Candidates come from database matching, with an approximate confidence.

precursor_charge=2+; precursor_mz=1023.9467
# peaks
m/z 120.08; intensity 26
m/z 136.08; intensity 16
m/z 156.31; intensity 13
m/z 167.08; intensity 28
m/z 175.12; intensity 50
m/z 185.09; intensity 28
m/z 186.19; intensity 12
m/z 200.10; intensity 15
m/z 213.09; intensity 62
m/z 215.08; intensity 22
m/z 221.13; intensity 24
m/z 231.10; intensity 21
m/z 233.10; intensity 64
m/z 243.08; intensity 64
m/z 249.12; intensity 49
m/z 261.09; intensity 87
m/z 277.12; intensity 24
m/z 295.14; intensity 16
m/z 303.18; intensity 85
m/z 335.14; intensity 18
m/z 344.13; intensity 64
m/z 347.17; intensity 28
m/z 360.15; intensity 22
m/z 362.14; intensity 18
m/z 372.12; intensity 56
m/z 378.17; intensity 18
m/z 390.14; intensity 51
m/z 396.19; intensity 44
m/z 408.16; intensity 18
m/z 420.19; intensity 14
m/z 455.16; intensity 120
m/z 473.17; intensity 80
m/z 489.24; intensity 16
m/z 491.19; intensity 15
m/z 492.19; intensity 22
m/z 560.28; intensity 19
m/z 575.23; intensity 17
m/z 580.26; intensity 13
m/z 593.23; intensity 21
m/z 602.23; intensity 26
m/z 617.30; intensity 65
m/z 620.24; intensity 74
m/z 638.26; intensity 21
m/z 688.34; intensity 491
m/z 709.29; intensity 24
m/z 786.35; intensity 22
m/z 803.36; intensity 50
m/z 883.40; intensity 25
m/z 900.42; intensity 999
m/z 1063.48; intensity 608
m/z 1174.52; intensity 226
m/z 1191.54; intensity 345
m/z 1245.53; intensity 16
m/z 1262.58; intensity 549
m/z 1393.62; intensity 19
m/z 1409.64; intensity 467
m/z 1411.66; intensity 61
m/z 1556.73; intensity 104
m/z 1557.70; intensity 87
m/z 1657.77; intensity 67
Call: EMETFFAQYPDAGAGEGAR (secure)
PTMs: none
Monoisotopic mass: 2045.8789 Da
Explained intensity: 88%
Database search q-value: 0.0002
From protein: Aminopeptidase (LOC113497103, A0A7E5VVH8)
Species: Trichoplusia ni
Measured neutral mass: 2045.879 Da
Fragment assignments: 120.08 = F immonium | 136.08 = Y immonium | 175.12 = y1+ | 185.09 = int. PD-CO | 200.10 = int. AQ | 213.09 = int. PD | 221.13 = int. TF-CO | 231.10 = int. ET | 233.10 = a2+ | 243.08 = b2-H2O+ | 249.12 = int. TF | 261.09 = b2+ | 295.14 = int. FF | 303.18 = y3+ | 347.17 = int. FAQ | 362.14 = a3+ | 372.12 = b3-H2O+ | 390.14 = b3+ | 396.19 = int. TFF | 473.17 = b4-H2O+ | 489.24 = y5+ | 491.19 = b4+ | 560.28 = y6+ | 617.30 = y7+ | 620.24 = b5-H2O+ | 638.26 = b5+ | 688.34 = y8+ | 786.35 = y9-NH3+ | 803.36 = y9+ | 883.40 = y10-NH3+ | 900.42 = y10+ | 1063.48 = y11+ | 1174.52 = y12-NH3+ | 1191.54 = y12+ | 1245.53 = y13-NH3+ | 1262.58 = y13+ | 1409.64 = y14+ | 1556.73 = y15+ | 1657.77 = y16+

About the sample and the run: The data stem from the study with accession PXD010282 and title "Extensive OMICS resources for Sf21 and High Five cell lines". The study covers Spodoptera frugiperda and Trichoplusia ni. The sample: strain: High Five; material: cells; extract: tryptic peptides, high pH reversed-phase prefractionated; method: MaxQuant Andromeda peak list, HCD FTMS. Proteolysis was carried out with trypsin. Fragment peaks have been charge-reduced to 1+ wherever their charge could be determined.